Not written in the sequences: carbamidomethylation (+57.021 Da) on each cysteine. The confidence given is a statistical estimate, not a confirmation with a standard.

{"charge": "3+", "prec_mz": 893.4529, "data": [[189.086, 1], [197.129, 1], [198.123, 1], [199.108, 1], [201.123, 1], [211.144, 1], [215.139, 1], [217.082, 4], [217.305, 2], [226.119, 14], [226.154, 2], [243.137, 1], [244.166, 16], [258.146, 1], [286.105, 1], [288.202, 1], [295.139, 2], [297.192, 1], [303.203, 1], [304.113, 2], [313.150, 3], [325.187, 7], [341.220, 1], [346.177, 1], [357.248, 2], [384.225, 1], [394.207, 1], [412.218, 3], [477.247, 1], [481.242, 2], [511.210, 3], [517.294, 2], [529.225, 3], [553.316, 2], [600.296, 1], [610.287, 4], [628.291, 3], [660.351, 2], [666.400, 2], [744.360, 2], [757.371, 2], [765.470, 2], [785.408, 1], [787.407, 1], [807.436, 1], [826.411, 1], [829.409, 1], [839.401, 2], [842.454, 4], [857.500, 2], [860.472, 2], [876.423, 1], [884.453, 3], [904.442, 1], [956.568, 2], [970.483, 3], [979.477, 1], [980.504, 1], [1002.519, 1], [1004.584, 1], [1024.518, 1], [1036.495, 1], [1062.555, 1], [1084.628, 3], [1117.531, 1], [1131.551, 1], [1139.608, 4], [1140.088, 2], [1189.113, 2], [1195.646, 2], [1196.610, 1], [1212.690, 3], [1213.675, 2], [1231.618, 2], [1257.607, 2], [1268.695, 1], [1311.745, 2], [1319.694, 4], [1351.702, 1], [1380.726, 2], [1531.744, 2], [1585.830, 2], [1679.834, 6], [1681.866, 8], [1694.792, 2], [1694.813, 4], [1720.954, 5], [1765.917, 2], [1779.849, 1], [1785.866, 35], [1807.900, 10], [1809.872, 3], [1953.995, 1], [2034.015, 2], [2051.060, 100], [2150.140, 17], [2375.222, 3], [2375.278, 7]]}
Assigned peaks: 244.166: y2 +PK | 357.248: y3 +L | 807.436: y6 +TWY | 1953.995: y16 | 2051.060: y17 +P | 2150.140: y18 +V | 1139.608: y19^2+ +Q | 2375.222: y20 +P | 1231.618: y21^2+ +S | 217.082: b2 +TD | 304.113: b3 +S | 529.225: b5 +PQ | 628.291: b6 +V | 226.154: y2-H2O | 477.247: y7-NH3^2+ | 2034.015: y17-NH3 | 286.105: b3-H2O | 511.210: b5-H2O | 610.287: b6-H2O | 1257.607: b22-H2O^2+ | 189.086: a2 | 600.296: a6 | 197.129: int VP | 198.123: int PQ-CO | 211.144: int PL | 215.139: int LT | 226.119: int PQ | 295.139: int SPQ-H2O | 313.150: int SPQ | 325.187: int PQV | 412.218: int SPQV
Possible sequences: {"TDSPQVPLTRPGETQTYTWYLPK": "90%"}
Mods: none; Theoretical neutral mass: 2677.3388 Da; Error: -0.7 ppm; Share of listed intensity explained: 54%; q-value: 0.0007; Species: Danio rerio

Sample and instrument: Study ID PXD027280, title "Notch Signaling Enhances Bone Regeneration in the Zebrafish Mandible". The sample comes from Danio rerio. Experimental condition: material: regenerating mandible tissue. The digesting enzyme was trypsin. Data acquired on Q Exactive HF. Charge deconvolution was applied to those fragments whose charge was readable.